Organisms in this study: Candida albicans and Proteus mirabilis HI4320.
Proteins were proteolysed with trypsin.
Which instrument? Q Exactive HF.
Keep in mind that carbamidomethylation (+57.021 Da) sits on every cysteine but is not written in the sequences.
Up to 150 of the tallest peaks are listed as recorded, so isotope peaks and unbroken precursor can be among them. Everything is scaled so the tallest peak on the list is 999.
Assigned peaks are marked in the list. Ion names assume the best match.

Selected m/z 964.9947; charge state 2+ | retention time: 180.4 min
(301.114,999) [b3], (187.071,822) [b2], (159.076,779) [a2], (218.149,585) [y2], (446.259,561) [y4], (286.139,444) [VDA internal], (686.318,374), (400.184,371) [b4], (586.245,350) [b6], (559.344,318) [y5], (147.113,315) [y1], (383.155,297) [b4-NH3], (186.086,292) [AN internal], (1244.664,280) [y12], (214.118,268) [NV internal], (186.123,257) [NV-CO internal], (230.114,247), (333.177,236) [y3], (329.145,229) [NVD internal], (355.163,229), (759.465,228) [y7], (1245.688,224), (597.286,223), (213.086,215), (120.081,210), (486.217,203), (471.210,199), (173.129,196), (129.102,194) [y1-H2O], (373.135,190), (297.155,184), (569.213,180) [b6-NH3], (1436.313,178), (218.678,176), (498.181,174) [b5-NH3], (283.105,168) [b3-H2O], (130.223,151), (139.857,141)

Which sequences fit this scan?
DANVDAVADDLASLILDAK
Match confidence: almost certain, 99%

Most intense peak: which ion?
The m/z 301.114 peak is b3, meaning the first 3 residues (DAN), charge 1+.

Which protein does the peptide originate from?
Protein FdhE homolog (fdhE, B4F0S1, Proteus mirabilis), residues 269 to 287.

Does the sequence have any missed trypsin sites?
Zero.

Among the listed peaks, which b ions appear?
b2, b3, b4 and b6.